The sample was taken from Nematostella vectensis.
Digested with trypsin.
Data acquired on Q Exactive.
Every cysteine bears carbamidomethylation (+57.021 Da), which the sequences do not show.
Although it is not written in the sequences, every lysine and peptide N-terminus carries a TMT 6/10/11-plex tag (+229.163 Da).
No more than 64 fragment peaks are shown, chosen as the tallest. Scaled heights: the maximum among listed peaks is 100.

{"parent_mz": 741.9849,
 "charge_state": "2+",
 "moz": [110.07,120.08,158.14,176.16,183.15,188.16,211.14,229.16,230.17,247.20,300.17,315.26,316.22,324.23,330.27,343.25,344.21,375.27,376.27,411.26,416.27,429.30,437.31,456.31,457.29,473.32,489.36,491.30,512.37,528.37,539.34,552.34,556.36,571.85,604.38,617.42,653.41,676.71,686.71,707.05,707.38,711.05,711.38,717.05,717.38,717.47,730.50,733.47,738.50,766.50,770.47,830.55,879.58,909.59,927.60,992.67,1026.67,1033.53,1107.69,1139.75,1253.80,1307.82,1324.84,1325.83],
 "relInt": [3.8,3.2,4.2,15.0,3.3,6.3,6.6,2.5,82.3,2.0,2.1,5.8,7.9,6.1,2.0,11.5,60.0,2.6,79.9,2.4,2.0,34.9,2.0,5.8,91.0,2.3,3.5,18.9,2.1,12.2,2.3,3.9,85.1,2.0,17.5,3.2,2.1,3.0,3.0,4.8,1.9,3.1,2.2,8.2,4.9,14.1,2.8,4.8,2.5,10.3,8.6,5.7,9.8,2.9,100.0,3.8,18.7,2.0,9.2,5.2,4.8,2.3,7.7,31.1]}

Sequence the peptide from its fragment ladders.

Precursor record: m/z 741.9849 | charge 2+ | neutral mass 1481.955 Da.

y series from the C-terminal end, starting value H2O + H+ (19.018):
y1 376.27: +357.25 = K(+229.16)
y2 491.30: +115.03 = D
y3 604.38: +113.08 = L/I
y4 717.47: +113.09 = L/I
y5 830.55: +113.08 = L/I
y6 927.60: +97.05 = P
y7 1026.67: +99.07 = V
y8 1139.75: +113.08 = L/I
Mass difference, last y ion to MH+: 343.21 = N with the terminal +229.16

In the b series, reading runs from the N-terminus and begins at a proton (1.007):
b1 344.21: +343.20 = N with the terminal +229.16
b2 457.29: +113.08 = L/I
b3 556.36: +99.07 = V
b4 653.41: +97.05 = P
b5 766.50: +113.09 = L/I
b6 879.58: +113.08 = L/I
b7 992.67: +113.09 = L/I
b8 1107.69: +115.02 = D
From the last b ion to the whole peptide (MH+, less water): 357.26 = K(+229.16)

This spectrum was matched to NIVPLLLDK, which has a computed mass of 1481.959 Da. The steps do not tell L from I, so the letters chosen there are not shown by the ladders.

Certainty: 99%
Assigned peaks: int PL-CO at 183.15 | int PL at 211.14 | whole tag at 230.17 | a1 at 316.22 | int PLL at 324.23 | b1 at 344.21 | y1 at 376.27 | a2 at 429.30 | int PLLL at 437.31 | b2 at 457.29 | y2 at 491.30 | a3 at 528.37 | b3-NH3 at 539.34 | int PLLLD at 552.34 | b3 at 556.36 | y3 at 604.38 | b4 at 653.41 | y4 at 717.47 | parent-NH3++ at 733.47 | a5 at 738.50 | b5 at 766.50 | y5 at 830.55 | b6 at 879.58 | y6-H2O at 909.59 | y6 at 927.60 | b7 at 992.67 | y7 at 1026.67 | b8 at 1107.69 | y8 at 1139.75